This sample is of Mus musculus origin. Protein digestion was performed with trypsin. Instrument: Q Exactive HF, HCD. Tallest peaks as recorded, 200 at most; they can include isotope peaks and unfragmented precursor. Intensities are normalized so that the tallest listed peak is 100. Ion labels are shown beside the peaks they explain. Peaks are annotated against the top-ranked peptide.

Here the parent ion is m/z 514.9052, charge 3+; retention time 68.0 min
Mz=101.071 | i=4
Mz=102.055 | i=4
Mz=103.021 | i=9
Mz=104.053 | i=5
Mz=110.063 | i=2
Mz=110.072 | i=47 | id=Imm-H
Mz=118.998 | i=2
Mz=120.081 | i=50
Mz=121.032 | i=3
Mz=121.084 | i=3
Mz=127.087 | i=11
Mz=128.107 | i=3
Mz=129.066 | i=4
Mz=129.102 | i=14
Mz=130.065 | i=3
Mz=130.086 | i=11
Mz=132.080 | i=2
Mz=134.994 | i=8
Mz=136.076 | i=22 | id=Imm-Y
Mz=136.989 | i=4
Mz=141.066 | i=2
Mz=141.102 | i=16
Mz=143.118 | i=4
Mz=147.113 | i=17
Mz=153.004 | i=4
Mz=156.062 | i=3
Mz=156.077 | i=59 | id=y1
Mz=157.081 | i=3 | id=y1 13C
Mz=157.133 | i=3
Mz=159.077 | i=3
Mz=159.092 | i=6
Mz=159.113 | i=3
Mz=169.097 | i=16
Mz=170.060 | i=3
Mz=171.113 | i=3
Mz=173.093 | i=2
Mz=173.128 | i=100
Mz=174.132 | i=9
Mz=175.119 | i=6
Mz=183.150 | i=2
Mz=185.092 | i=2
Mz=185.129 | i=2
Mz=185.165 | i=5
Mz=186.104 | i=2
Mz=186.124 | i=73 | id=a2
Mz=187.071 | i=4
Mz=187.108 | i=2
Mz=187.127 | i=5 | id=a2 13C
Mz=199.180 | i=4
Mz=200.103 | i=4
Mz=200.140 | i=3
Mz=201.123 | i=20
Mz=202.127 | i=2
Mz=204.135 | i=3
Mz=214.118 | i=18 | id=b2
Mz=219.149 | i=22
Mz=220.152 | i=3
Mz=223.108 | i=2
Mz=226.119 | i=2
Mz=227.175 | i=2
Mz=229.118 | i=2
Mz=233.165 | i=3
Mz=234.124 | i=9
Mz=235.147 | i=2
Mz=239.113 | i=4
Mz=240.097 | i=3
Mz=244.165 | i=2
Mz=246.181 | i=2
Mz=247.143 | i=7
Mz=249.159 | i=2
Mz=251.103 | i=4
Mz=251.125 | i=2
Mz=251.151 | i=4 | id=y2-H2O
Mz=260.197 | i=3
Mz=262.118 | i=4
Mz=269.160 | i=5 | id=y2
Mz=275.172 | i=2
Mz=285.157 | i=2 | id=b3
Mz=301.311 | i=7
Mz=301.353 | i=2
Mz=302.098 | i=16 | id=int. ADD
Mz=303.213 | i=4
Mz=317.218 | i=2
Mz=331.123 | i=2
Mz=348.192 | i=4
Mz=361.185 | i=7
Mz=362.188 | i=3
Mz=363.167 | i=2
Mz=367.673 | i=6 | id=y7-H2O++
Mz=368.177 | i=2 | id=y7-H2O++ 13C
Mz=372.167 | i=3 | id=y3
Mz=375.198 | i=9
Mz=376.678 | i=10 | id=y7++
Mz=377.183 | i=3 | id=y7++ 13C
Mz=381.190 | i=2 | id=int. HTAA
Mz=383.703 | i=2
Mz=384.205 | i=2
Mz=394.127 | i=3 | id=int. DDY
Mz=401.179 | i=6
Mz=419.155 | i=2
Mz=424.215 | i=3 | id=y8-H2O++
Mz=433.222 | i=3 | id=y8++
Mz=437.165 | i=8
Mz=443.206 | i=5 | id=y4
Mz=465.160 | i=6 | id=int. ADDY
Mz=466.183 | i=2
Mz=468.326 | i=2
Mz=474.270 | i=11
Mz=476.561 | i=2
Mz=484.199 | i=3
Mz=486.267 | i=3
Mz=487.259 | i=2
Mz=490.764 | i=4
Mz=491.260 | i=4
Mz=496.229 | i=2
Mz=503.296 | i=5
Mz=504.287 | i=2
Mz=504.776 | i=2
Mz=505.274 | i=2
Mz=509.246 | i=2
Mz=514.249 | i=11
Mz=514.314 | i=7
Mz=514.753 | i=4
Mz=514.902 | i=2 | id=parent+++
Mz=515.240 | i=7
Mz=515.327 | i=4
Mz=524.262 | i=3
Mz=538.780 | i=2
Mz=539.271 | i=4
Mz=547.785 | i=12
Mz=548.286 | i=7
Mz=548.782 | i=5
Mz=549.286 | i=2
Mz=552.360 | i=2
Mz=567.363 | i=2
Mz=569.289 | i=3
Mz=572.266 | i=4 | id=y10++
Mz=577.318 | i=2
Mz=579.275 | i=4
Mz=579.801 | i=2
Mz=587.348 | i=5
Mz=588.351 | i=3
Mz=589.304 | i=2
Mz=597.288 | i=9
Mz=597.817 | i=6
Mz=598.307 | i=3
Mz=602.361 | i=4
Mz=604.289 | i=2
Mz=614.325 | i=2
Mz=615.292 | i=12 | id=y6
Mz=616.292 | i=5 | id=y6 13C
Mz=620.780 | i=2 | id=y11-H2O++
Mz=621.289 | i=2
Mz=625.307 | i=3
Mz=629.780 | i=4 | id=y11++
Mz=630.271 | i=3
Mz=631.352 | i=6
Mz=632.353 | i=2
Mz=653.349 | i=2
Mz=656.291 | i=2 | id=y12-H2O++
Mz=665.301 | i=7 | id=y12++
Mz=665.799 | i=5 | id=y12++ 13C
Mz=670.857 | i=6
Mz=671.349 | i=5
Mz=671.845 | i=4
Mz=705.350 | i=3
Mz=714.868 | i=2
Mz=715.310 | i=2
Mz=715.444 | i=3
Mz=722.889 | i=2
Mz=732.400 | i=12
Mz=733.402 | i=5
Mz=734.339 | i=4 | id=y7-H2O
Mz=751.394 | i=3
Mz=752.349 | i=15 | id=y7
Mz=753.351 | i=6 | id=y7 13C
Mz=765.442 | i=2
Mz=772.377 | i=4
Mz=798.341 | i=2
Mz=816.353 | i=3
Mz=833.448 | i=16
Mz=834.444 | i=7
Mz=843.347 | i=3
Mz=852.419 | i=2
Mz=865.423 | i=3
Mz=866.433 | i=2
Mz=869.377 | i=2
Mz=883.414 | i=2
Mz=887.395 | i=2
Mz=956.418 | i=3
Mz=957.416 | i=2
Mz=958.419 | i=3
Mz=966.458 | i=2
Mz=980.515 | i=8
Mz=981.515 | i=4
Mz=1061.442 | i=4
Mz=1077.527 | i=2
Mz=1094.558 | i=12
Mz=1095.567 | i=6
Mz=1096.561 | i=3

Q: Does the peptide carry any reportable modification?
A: Nope.

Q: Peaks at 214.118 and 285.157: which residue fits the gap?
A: Difference 71.039, in line with alanine (A) (residue mass 71.037).

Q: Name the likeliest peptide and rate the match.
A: NVADDYIHTAACLH [99%]

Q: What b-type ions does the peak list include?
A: b2 and b3.

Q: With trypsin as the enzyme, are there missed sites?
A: Missed cleavages: none.

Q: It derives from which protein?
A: Sorting nexin-5 (Snx5, Q9D8U8), residues 239 to 252.